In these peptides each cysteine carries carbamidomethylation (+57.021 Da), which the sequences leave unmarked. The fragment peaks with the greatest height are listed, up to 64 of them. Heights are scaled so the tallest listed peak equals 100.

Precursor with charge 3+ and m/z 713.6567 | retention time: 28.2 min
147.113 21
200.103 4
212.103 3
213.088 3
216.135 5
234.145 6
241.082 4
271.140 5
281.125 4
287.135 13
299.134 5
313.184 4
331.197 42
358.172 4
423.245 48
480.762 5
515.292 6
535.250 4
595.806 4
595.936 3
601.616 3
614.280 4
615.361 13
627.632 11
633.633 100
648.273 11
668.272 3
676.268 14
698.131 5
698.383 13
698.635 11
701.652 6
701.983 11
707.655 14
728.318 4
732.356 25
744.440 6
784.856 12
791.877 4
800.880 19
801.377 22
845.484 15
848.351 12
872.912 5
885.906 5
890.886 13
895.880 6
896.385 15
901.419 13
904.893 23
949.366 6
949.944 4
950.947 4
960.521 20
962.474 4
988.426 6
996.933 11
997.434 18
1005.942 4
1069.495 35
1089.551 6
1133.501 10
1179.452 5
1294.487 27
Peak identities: 147.113 [y1 +K] | 234.145 [y2 +S] | 331.197 [y3 +P] | 744.440 [y7] | 845.484 [y8 +T] | 423.245 [y8(2+)] | 960.521 [y9 +D] | 480.762 [y9(2+)] | 1089.551 [y10 +E] | 595.806 [y11(2+) +T] | 732.356 [y14(2+) +GSE] | 800.880 [y15(2+) +H] | 872.912 [y17(2+) +GS] | 901.419 [y18(2+) +G] | 949.944 [y19(2+) +P] | 633.633 [y19(3+)] | 241.082 [b2 +(pyro)-QE] | 676.268 [b7] | 949.366 [b10 +GSE] | 1179.452 [b12 +TE] | 1294.487 [b13 +D] | 848.351 [b17(2+)] | 904.893 [b18(2+) +L] | 996.933 [b20(2+) +PS] | 216.135 [y2-H2O] | 313.184 [y3-H2O] | 791.877 [y15-H2O(2+)] | 1005.942 [y20-NH3(2+)] | 895.880 [b18-H2O(2+)] | 896.385 [b18-NH3(2+)] | 988.426 [b20-NH3(2+)] | 213.088 [a2] | 648.273 [a7] | 707.655 [precursor-H2O(3+)] | 212.103 [int. PGG] | 299.134 [int. PGGS] | 801.377 [y15(2+) M+1] | 997.434 [b20(2+) M+1]
Best match: (pyro)-QEPGGSHGSETEDTGRSLPSK [99%]
Theoretical neutral mass: 2137.9512 Da | Bond coverage: 14 of 20 | Protein match: G patch domain-containing protein 8 (GPATCH8, Q9UKJ3) | Location: 645-665 | Neutral mass: 2137.948 Da | Order not shown by the fragments: Q1-E2, G5-S6, G8-E10, G15-S17

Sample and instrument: The sample is from Homo sapiens. The sample: strain: U2OS; treatment: hydroxyurea; time: 24 h; extract: His10-SUMO-2 conjugate purification (denaturing). Peptides were generated by digestion with trypsin. Spectra were acquired by HCD fragmentation.